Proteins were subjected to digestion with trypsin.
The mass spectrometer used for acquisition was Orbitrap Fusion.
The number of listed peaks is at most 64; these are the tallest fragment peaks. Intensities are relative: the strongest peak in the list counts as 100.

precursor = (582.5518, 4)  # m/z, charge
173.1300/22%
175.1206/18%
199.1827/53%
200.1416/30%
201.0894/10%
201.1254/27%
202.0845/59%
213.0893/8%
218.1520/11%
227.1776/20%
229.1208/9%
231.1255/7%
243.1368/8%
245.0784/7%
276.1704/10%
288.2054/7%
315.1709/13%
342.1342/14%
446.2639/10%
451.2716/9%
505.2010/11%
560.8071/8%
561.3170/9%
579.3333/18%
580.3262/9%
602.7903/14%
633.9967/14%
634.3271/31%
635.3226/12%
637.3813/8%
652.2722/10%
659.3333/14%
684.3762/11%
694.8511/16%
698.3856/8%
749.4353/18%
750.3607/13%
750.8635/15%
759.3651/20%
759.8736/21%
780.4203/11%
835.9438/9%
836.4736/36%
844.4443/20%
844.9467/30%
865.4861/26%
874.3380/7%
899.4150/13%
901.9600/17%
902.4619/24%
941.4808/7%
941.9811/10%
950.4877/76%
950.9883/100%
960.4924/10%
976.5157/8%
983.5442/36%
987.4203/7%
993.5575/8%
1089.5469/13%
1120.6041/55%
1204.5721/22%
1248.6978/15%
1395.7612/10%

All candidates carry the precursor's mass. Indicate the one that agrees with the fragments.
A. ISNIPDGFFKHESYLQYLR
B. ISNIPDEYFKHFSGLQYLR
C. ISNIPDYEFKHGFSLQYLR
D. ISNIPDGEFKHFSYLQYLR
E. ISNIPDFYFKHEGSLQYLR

It's B: ISNIPDEYFKHFSGLQYLR. Matched ions (b and y): 10 for A, 18 for B, 16 for C, 10 for D and 11 for E.

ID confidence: near certain
Peak assignments: 950.99 y15++ isotope, 950.49 y15++, 1120.60 y9, 983.54 y8, 836.47 y7, 844.95 y13++ isotope, 201.13 b2, 902.46 y14++ isotope, 173.13 a2, 844.44 y13++, 579.33 y4, 175.12 y1, 749.44 y6, 901.96 y14++, 1248.70 y10, 342.13 internal-PDE, 634.00 y15+++, 315.17 b3, 505.20 internal-PDEY, 941.98 y15-NH3++, 652.27 internal-PDEYF, 1395.76 y11, 835.94 y13-NH3++, 451.27 y3, 560.81 y9++, 698.39 y11++, 941.48 y15-H2O++, 288.21 y2